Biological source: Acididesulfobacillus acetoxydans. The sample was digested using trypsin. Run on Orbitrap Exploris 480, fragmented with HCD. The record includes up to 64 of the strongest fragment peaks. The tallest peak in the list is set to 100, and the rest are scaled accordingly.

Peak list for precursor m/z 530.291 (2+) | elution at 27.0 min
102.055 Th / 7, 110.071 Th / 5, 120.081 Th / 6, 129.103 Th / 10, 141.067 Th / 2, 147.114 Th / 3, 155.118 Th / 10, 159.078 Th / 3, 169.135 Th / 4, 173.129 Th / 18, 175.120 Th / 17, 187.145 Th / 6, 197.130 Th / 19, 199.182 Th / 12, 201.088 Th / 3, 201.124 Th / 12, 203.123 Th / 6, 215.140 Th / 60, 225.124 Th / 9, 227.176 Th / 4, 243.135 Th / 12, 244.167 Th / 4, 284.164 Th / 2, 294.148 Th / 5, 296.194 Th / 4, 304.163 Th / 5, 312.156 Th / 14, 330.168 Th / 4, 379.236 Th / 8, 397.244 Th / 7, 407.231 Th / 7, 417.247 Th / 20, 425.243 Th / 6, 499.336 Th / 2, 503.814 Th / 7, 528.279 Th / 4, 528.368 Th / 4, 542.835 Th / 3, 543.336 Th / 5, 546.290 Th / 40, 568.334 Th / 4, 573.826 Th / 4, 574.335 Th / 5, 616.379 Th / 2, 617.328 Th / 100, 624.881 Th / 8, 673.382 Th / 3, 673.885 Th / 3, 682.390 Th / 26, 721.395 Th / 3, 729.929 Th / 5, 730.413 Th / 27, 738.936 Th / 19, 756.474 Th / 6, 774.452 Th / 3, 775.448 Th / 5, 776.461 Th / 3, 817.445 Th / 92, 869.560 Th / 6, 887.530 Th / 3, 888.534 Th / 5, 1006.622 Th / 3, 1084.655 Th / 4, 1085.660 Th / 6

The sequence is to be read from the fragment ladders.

The precursor, m/z 530.291 with charge state 2+, has neutral mass 1058.567 Da.

Stepping through the y ions from the C-terminus, beginning from water plus a proton (19.018):
y1 175.120: +156.102 = R
y2 304.163: +129.043 = E
y3 417.247: +113.084 = L/I
y4 546.290: +129.043 = E
y5 617.328: +71.038 = A
y6 730.413: +113.085 = L/I
y7 817.445: +87.032 = S
MH+ - last y ion: 242.13 = a gap (could be E + L/I, or K + N, in either order)

b-ion ladder, read starting at the N-terminus, from a single proton (1.007):
b2 243.135: +242.128 = a gap (could be E + L/I, or K + N, in either order)
b3 330.168: +87.033 = S

That gives [242.128 Da]SLAELER; these steps do not settle the rest. Leu and Ile weigh the same, so both are written L.

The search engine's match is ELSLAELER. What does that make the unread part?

- EL: calculated 242.127, observed 242.128
Peptide mass: 1058.561 Da (calculated).

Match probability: 0.99
Fragment ions: 102.055 is a1+; 173.129 is int. LS-CO; 175.120 is y1+; 201.088 is int. AE; 201.124 is int. LS; 215.140 is a2+; 225.124 is b2-H2O+; 243.135 is b2+; 304.163 is y2+; 312.156 is b3-H2O+; 330.168 is b3+; 417.247 is y3+; 425.243 is b4-H2O+; 528.279 is y4-H2O+; 546.290 is y4+; 617.328 is y5+; 730.413 is y6+; 817.445 is y7+
Probable second peptide in the scan: ILDIEHLLDRKPK/3 at m/z 530.65, with 147.114 is y1+; 227.176 is b2+; 244.167 is y2+; 528.368 is y4+; 721.395 is b6+; 756.474 is y6+; 869.560 is y7+; 1006.622 is y8+